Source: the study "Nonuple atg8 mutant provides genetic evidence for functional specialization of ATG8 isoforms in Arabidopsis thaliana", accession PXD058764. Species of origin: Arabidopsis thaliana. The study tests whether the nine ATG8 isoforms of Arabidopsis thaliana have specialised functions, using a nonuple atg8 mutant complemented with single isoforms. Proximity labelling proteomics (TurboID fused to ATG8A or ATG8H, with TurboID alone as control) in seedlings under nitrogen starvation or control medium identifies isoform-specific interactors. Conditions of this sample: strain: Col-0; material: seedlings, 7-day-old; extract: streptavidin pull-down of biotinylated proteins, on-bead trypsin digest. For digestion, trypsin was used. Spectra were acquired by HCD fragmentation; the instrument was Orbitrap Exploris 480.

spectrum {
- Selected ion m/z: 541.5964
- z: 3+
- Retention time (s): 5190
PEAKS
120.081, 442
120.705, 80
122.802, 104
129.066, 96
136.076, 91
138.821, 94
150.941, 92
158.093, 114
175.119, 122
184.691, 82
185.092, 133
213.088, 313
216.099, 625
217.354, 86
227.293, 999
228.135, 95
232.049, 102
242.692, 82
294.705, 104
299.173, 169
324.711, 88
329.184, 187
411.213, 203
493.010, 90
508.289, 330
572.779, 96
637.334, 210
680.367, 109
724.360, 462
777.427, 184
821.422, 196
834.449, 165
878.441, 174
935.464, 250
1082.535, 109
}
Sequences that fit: {"TNLPDFGGPSEFSVR": "almost certain, 99%"}
Mods: none
Elemental formula: C72H107N19O24
Intensity explained: 58%
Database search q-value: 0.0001
Measured neutral mass: 1621.767 Da
Order taken from the database: T1-N2, P4-D5, F12-V14
Annotated peaks: imm. F 120.08; y1-NH3 158.09; y1 175.12; internal PS 185.09; internal PD 213.09; b2 216.10; internal NL 228.14; b3 329.18; y7++ 411.21; y4 508.29; y5 637.33; y6 724.36; y7 821.42; y8 878.44; y9 935.46; y10 1082.54